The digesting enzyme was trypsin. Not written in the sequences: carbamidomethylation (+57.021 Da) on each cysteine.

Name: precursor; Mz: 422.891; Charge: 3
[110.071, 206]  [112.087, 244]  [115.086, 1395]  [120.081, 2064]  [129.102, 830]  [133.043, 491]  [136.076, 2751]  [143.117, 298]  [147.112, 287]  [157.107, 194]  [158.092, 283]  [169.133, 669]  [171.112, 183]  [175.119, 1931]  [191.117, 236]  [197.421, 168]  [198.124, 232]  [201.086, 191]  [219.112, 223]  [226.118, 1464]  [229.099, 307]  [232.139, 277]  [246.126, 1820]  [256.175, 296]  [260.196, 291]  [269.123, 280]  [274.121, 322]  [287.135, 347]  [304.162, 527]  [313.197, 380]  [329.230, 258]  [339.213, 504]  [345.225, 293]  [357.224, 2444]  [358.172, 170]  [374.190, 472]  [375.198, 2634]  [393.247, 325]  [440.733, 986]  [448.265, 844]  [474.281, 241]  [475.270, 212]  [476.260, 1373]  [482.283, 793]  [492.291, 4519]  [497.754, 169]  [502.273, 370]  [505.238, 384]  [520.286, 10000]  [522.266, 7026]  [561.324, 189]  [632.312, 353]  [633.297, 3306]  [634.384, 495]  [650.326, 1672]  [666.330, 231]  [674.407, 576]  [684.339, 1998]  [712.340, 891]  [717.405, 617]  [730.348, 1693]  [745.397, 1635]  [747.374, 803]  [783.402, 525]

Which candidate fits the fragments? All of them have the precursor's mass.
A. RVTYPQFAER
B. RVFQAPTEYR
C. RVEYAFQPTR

A
The b and y ion matches total 11 for A, 2 for B and 2 for C.

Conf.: 0.99
Annotation: 175.12: y_1, 304.16: y_2, 375.20: y_3, 522.27: y_4, 650.33: y_5, 747.37: y_6, 374.19: y_6²⁺, 256.18: b_2, 357.22: b_3, 520.29: b_4, 745.40: b_6, 157.11: y_1-H2O, 158.09: y_1-NH3, 287.14: y_2-NH3, 358.17: y_3-NH3, 505.24: y_4-NH3, 632.31: y_5-H2O, 633.30: y_5-NH3, 730.35: y_6-NH3, 120.08: b_2-NH3²⁺, 339.21: b_3-H2O, 502.27: b_4-H2O, 329.23: a_3, 492.29: a_4, 717.41: a_6, 191.12: internal FA-CO, 198.12: internal PQ-CO, 201.09: internal AE, 219.11: internal FA, 226.12: internal PQ, 112.09: immonium R-NH3, 136.08: immonium Y